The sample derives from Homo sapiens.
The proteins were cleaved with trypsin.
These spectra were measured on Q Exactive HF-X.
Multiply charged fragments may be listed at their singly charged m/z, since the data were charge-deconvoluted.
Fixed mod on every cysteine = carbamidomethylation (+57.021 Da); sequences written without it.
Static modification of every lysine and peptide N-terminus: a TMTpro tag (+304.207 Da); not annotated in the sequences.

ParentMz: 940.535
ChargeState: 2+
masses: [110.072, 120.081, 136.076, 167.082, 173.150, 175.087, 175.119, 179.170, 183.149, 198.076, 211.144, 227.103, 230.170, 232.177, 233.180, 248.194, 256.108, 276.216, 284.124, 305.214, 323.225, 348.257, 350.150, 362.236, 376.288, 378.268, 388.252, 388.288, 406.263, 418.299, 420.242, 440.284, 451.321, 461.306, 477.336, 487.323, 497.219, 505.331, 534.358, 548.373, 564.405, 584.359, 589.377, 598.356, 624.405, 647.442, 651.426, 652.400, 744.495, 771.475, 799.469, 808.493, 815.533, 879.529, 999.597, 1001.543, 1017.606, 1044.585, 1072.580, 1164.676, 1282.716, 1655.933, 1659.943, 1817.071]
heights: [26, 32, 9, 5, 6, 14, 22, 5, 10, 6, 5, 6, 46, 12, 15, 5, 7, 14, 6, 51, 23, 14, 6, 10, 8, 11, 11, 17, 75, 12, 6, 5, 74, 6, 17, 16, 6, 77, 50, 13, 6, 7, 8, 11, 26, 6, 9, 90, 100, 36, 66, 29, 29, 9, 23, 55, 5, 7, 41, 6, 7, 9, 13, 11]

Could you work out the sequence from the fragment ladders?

The precursor at m/z 940.535, charge 2+, has a neutral mass of 1879.055 Da.

y series read C-terminus first; origin at water plus a proton (19.018):
y1 451.321: +432.303 = K(+304.21)
y2 598.356: +147.035 = M(+15.99)
y4 808.493: +210.137 = a gap that fits L/I + P (order open)
y5 879.529: +71.036 = A
Interval from the last y ion to the full peptide (MH+): 1000.53 = a stretch that the mass alone does not identify

b series (read from the N-terminus; start 1.007, a proton):
b1 406.263: +405.256 = T with the terminal +304.21
b2 505.331: +99.068 = V
b3 652.400: +147.069 = F
b4 799.469: +147.069 = F
b? 1001.543: +202.074 = a gap that fits A + M, or D + S (order open)
b? 1072.580: +71.037 = A
b? 1282.716: +210.136 = a gap that fits L/I + P (order open)
Spacing between the final b ion and MH+ minus water: 579.34 = a gap that fits K(+304.21) + M(+15.99) (order open)

Partial sequence: TVFF{202.074}A{210.136}M[Oxidation]K.

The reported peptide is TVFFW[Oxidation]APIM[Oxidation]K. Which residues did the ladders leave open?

202.074: W[Oxidation], 202.074 by calculation
210.136: PI, 210.137 by calculation
Whole peptide: calculated 1879.056 Da, measured 1879.055.

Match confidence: very likely, 90%
Ions assigned: y4-CH4SO (744.50), b3 (652.40), b2 (505.33), b1 (406.26), y1 (451.32), b4 (799.47), b5 (1001.54), whole tag (305.21), y2-CH4SO (534.36), b6 (1072.58), a4 (771.48), immonium F (120.08), y4 (808.49), y5-CH4SO (815.53), a3 (624.41), a2 (477.34), b2-H2O (487.32), a1 (378.27), y2 (598.36), PI-CO internal (183.15), y5 (879.53), b8 (1282.72), a6 (1044.59), FW[Oxidation] internal (350.15), y7-CH4SO (1164.68), y3-CH4SO (647.44), FFW[Oxidation] internal (497.22), PI internal (211.14), y6-CH4SO (1017.61)